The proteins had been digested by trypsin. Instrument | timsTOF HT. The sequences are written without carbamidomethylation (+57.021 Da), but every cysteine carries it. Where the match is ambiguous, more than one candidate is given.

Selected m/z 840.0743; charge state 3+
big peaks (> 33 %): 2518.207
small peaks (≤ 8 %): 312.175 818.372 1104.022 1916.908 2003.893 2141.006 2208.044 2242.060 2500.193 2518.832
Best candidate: YLTHSSEGIVNAAYLNDKDDHR (uncertain)
Peak labels:
ion	m/z
prec	2518.207
y19	2141.006
y20	2242.060
b20^2	1104.022
b7	818.372
y17	1916.908